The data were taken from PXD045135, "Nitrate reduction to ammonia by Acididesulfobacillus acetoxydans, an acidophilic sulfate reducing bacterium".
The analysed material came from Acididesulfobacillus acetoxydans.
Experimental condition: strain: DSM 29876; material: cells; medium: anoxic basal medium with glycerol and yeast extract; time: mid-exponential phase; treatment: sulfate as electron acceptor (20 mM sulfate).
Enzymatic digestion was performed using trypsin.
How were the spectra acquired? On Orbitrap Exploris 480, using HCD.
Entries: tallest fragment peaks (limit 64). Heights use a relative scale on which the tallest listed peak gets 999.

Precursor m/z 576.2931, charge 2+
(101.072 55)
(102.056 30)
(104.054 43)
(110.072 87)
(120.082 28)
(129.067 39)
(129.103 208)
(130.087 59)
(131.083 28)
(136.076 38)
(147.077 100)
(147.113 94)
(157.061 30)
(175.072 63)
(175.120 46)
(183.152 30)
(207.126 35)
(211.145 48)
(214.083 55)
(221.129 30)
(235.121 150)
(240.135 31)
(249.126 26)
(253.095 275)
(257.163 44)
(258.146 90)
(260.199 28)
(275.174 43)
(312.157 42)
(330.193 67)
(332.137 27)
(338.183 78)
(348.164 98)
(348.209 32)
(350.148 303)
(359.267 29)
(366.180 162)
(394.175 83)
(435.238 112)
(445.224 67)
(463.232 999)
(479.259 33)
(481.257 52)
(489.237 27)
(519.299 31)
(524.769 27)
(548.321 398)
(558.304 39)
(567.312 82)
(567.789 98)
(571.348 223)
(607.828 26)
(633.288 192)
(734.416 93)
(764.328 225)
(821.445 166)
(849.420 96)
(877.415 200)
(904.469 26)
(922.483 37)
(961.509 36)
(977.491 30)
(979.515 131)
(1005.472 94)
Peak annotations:
* 147.113 = y1 +K
* 275.174 = y2 +Q
* 519.299 = y4 +MI
* 633.288 = b5
* 764.328 = b6 +M
* 877.415 = b7 +I
* 1005.472 = b8 +Q
* 129.103 = y1-H2O
* 130.087 = y1-NH3
* 257.163 = y2-H2O
* 258.146 = y2-NH3
* 849.420 = a7
* 101.072 = Imm-Q
* 104.054 = Imm-M
Putative peptide: MRMVDMIQK (98%)
Theoretical neutral mass: 1150.5661 Da | Intensity explained: 23% | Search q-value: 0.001 | Source protein: Pyrimidine-nucleoside phosphorylase (DEACI_1291, A0A8S0W2D9) | Protein positions: 1-9 | Species: Acididesulfobacillus acetoxydans | Observed mass: 1150.572 Da
Looks chimeric with: SSGTSYPDVLK (2+, m/z 577.29): b2 175.072, y2 260.199, y3 359.267, y5 571.348, y6 734.416, y7 821.445, y9 979.515